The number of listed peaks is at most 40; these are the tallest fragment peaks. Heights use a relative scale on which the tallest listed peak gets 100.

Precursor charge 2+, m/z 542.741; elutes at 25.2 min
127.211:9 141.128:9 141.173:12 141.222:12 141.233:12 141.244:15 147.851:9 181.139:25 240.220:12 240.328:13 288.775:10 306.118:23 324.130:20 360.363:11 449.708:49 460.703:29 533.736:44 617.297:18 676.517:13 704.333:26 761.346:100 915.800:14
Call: EGHGSSSFDR[Label:13C(6)] [high, 99%]
Modified residues: a heavy SILAC label on R10
Chemical formula: C37[13C]6H63N15O18
Monoisotopic mass: 1083.4677 Da
Backbone bonds with an ion: 5 of 9
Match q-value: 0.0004
Protein's organism: Homo sapiens
Precursor neutral mass: 1083.467 Da
Assigned peaks: y7 = 761.35, y8^2+ = 449.71, p-18^2+ = 533.74, y6 = 704.33, y1 = 181.14, b3-18 = 306.12, b3 = 324.13, y5 = 617.30

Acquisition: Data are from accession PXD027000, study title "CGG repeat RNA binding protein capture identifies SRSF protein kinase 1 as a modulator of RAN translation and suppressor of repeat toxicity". Sampled organism(s): Homo sapiens. The sample: strain: HEK293T; material: cells; extract: FLAG pull-down of PP7-tagged RNA. Cleaved with trypsin. Precursors were fragmented using HCD; instrument: Orbitrap Fusion.